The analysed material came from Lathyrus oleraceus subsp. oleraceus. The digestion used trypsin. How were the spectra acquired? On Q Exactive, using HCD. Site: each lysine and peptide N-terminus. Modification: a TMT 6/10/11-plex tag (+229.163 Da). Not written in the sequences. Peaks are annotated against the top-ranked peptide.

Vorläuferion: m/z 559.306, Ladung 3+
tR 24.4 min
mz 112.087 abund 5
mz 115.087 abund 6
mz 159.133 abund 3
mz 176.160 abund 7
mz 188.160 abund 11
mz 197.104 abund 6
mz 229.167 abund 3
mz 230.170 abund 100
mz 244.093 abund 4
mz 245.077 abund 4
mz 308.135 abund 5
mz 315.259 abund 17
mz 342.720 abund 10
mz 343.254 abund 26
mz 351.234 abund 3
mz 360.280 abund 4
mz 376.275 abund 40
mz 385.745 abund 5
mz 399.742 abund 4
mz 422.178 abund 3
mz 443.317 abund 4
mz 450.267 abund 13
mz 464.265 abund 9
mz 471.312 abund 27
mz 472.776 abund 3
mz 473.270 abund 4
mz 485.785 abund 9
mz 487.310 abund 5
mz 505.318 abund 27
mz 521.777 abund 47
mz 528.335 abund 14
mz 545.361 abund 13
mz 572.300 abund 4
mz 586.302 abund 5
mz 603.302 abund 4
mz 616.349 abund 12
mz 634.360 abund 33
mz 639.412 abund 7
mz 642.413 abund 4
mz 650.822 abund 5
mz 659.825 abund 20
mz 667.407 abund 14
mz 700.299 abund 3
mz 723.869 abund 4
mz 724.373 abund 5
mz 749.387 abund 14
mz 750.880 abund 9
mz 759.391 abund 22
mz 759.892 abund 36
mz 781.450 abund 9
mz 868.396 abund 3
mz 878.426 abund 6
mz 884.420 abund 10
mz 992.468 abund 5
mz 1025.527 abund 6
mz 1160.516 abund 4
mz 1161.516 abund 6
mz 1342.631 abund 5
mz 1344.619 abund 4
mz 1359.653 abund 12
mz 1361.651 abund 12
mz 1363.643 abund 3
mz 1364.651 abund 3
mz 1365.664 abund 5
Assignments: 376.275 = y1, 505.318 = y2, 634.360 = y3, 749.387 = y4, 878.426 = y5, 992.468 = y6, 603.302 = y8 2+, 343.254 = b1, 471.312 = b2, 528.335 = b3, 342.720 = b4 2+, 399.742 = b5 2+, 464.265 = b6 2+, 521.777 = b7 2+, 586.302 = b8 2+, 650.822 = b9 2+, 487.310 = y2-H2O, 616.349 = y3-H2O, 667.407 = b4-NH3, 781.450 = b5-NH3, 1025.527 = b7-NH3, 315.259 = a1, 443.317 = a2, 244.093 = int NE, 245.077 = int ED, 112.087 = immonium R-NH3, 230.170 = whole tag
Best candidate: LQGRNEDEEK (prob. 99%)
Modified residues: only the fixed ones | Matched intensity: 62% | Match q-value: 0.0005